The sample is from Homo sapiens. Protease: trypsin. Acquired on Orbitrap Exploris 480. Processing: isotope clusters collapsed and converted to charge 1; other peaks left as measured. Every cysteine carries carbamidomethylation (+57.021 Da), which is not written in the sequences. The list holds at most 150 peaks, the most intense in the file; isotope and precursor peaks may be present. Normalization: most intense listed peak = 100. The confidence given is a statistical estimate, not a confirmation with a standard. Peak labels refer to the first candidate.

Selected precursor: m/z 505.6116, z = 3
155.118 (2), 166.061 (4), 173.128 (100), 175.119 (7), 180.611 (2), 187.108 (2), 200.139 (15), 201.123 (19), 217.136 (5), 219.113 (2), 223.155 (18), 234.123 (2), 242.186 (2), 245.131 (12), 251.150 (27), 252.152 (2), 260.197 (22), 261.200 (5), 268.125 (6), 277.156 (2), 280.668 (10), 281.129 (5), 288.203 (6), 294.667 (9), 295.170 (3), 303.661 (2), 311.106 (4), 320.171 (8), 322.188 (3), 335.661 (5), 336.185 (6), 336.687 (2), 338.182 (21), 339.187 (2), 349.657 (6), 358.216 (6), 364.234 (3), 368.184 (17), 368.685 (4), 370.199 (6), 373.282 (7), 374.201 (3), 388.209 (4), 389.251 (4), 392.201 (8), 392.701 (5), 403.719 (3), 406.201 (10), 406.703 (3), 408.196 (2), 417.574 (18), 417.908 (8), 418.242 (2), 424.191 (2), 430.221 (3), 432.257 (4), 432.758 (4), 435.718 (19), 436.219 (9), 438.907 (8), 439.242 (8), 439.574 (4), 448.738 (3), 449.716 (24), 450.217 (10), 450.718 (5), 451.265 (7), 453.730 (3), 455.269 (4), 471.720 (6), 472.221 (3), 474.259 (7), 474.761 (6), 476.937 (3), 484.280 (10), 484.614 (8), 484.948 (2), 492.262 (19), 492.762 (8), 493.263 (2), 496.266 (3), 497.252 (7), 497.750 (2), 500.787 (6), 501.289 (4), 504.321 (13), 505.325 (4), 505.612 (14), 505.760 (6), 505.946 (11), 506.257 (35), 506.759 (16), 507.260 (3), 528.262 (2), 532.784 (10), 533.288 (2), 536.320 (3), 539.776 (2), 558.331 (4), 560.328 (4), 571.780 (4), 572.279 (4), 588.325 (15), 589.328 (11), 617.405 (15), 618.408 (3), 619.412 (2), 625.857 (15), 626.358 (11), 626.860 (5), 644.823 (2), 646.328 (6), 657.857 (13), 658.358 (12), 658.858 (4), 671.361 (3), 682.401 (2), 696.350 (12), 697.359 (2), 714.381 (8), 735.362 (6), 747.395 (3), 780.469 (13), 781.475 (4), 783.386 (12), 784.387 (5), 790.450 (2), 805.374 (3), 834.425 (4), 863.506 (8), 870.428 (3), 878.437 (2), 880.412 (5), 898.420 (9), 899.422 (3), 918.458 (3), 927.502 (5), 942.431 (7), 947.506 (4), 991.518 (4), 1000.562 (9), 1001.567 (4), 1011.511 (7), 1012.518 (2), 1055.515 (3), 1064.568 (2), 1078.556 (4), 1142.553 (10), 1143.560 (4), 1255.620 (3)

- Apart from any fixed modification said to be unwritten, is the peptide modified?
  Yes, this peptide has oxidation on M6.

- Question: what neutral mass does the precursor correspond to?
  In daltons, 1513.813, from (m/z − 1.00728) × 3.

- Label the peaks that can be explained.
  173.128 → a2
201.123 → b2
217.136 → internal LM-CO
223.155 → internal LH-CO
242.186 → y2-H2O
245.131 → internal LM
251.150 → internal LH
252.152 → internal LH iso1
260.197 → y2
261.200 → y2 iso1
277.156 → internal YL
294.667 → b5++
295.170 → b5++ iso1
311.106 → internal M[Oxidation]Y
320.171 → b3-H2O
338.182 → b3
339.187 → b3 iso1
358.216 → internal LML
364.234 → internal LHL
368.184 → b6++
368.685 → b6++ iso1
373.282 → y3
388.209 → internal HLH
408.196 → internal YLM
424.191 → internal M[Oxidation]YL
438.907 → y10+++
439.242 → y10+++ iso1
439.574 → y10+++ iso2
449.716 → b7++
450.217 → b7++ iso1
450.718 → b7++ iso2
451.265 → b4
484.280 → p-CH4SO+++
484.614 → p-CH4SO+++ iso1
484.948 → p-CH4SO+++ iso2
497.252 → b8-H2O++
497.750 → b8-H2O++ iso1
500.787 → y8-CH4SO++
501.289 → y8-CH4SO++ iso1
505.612 → p+++
505.946 → p+++ iso1
532.784 → y8++
533.288 → y8++ iso1
560.328 → a5
571.780 → b9++
572.279 → b9++ iso1
588.325 → b5
589.328 → b5 iso1
617.405 → y5
618.408 → y5 iso1
619.412 → y5 iso2
625.857 → y10-CH4SO++
626.358 → y10-CH4SO++ iso1
626.860 → y10-CH4SO++ iso2
657.857 → y10++
658.358 → y10++ iso1
658.858 → y10++ iso2
671.361 → b6-CH4SO
735.362 → b6
780.469 → y6
781.475 → y6 iso1
834.425 → b7-CH4SO
863.506 → y7-CH4SO
870.428 → a7
880.412 → b7-H2O
898.420 → b7
899.422 → b7 iso1
927.502 → y7
947.506 → b8-CH4SO
1000.562 → y8-CH4SO
1001.567 → y8-CH4SO iso1
1011.511 → b8
1012.518 → b8 iso1
1064.568 → y8
1078.556 → b9-CH4SO
1142.553 → b9
1143.560 → b9 iso1
1255.620 → b10

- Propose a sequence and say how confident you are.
  SLHLHM[Oxidation]YLMLLK (99%)